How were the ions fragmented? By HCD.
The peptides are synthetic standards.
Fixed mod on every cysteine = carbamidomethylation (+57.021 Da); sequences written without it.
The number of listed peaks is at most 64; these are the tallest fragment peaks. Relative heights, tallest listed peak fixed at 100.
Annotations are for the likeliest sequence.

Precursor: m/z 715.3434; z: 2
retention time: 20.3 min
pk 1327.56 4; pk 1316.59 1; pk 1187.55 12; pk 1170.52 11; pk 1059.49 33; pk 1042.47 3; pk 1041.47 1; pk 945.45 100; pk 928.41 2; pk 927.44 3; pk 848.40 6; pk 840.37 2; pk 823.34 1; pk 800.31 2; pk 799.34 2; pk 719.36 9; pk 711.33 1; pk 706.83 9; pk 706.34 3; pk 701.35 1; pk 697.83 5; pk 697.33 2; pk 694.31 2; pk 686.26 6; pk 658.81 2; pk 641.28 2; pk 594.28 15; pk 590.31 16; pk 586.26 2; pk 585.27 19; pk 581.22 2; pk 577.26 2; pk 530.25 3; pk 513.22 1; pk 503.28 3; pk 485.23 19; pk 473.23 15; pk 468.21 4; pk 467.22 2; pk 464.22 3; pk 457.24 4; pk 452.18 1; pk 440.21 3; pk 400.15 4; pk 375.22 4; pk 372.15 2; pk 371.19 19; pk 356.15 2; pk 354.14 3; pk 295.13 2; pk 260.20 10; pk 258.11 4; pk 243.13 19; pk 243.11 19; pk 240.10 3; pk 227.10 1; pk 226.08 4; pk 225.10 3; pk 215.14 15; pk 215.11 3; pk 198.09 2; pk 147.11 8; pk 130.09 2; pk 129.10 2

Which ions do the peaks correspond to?
129.10 (y_1-H2O), 130.09 (y_1-NH3), 147.11 (y_1), 215.11 (internal-QN-CO), 215.14 (a_2), 227.10 (internal-PE), 240.10 (internal-EQ-H2O), 243.11 (internal-QN), 243.13 (b_2), 258.11 (internal-EQ), 260.20 (y_2), 354.14 (internal-EQN-H2O), 356.15 (internal-PEE), 371.19 (b_3), 372.15 (internal-EQN), 375.22 (y_3), 457.24 (a_4), 464.22 (y_8-H2O^2+), 467.22 (b_4-H2O), 468.21 (b_4-NH3), 473.23 (y_8^2+), 485.23 (b_4), 503.28 (y_4), 530.25 (y_9^2+), 585.27 (y_10-H2O^2+), 590.31 (y_5), 594.28 (y_10^2+), 658.81 (y_11^2+), 686.26 (internal-PEESQD), 694.31 (b_6-NH3), 701.35 (y_6-H2O), 706.34 (prec-H2O^2+), 706.83 (prec-NH3^2+), 711.33 (b_6), 719.36 (y_6), 823.34 (b_7-NH3), 840.37 (b_7), 848.40 (y_7), 927.44 (y_8-H2O), 945.45 (y_8), 1041.47 (y_9-H2O), 1042.47 (y_9-NH3), 1059.49 (y_9), 1170.52 (y_10-NH3), 1187.55 (y_10), 1316.59 (y_11)

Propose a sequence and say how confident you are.
LEQNPEESQDIK, almost certain

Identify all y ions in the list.
y1, y2, y3, y4, y5, y6, y7, y8, y9, y10 and y11.

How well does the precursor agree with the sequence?
Theoretical m/z 715.3439; mass error -0.7 ppm.

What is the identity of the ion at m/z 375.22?
Ion: y_3. m/z: 375.22. Corresponds to the last 3 residues (DIK), charge 1+.